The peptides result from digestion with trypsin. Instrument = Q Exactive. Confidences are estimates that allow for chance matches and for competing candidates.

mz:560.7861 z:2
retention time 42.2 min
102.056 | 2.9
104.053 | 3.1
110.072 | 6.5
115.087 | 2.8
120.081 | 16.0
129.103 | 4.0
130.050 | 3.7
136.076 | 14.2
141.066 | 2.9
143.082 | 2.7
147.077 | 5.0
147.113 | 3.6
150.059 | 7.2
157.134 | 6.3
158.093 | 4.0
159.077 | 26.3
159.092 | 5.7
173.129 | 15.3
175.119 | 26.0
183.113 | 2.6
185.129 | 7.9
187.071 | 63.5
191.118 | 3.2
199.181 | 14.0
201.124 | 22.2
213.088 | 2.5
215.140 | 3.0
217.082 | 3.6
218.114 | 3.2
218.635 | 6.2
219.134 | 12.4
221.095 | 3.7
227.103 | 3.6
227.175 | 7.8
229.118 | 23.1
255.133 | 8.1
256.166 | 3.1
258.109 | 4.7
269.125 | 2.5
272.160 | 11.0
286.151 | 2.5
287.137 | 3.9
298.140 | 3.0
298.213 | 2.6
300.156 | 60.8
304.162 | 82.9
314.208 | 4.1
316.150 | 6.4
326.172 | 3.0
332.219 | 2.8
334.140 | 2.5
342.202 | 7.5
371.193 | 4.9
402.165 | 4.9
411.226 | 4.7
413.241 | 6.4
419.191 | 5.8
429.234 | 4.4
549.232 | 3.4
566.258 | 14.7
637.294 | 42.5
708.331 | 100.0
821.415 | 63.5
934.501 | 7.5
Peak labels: y(1) +R (175.12) | y(2) +E (304.16) | y(3) +D (419.19) | y(4) +F (566.26) | y(5) +A (637.29) | y(6) +A (708.33) | y(7) +L (821.42) | y(8) +L (934.50) | b(2) +DA (187.07) | b(3) +L (300.16) | b(4) +L (413.24) | y(1)-17 (158.09) | y(2)-18 (286.15) | y(2)-17 (287.14) | y(3)-17 (402.17) | y(4)-17 (549.23) | a(2) (159.08) | a(3) (272.16) | internal-AA-28 (115.09) | internal-AA (143.08) | internal-AL-28 (157.13) | internal-AL (185.13) | internal-LL-28 (199.18) | internal-LL (227.18) | internal-LAA (256.17) | internal-ALL (298.21) | internal-AFD (334.14) | E immonium (102.06) | F immonium (120.08)
Putative peptide: DALLAAFDER [0.99]
Calculated mass: 1119.5560 Da; Share of listed intensity explained: 73%; Precursor neutral mass: 1119.558 Da